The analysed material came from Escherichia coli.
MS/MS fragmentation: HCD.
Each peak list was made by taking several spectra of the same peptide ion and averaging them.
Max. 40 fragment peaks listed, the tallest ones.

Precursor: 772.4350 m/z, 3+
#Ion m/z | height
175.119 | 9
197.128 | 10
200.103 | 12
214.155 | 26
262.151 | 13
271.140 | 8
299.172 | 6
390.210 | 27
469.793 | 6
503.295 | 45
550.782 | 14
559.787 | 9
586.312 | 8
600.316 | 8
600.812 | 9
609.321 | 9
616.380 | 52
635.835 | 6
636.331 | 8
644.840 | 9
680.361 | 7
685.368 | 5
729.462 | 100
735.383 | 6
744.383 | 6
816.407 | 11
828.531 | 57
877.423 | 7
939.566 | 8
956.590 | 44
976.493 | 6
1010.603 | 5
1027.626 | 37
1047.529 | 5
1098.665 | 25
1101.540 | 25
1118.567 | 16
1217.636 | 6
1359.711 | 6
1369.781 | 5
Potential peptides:
1. QIGGFKAMLGDVAAQVLLLQSR - 99%
Cleavages seen: 13 of 21
Protein match: Biopolymer transport protein ExbB (exbB, P0ABU7)
Protein positions: 201-222
Protein's organism: Escherichia coli
Residues the ladder does not order: Q1-G3, G4-L9, G10-D11
What each peak is: 729.46 [y6], 828.53 [y7], 616.38 [y5], 503.30 [y4], 956.59 [y8], 1027.63 [y9], 390.21 [y3], 214.16 [a2], 1101.54 [b11-17], 1098.67 [y10], 1118.57 [b11], 550.78 [b11-18(2+)], 262.15 [y2], 200.10 [internal-AQ], 816.41 [b8-17], 175.12 [y1], 644.84 [b13(2+)], 609.32 [b12(2+)], 600.81 [b12-17(2+)], 559.79 [b11(2+)], 636.33 [b13-17(2+)], 939.57 [y8-17], 271.14 [internal-AAQ], 600.32 [b12-18(2+)], 680.36 [b14(2+)], 735.38 [b15-18(2+)], 635.84 [b13-18(2+)], 1359.71 [b14], 299.17 [b3], 744.38 [b15(2+)], 1217.64 [b12], 469.79 [y8-18(2+)], 1010.60 [y9-17], 1369.78 [y13]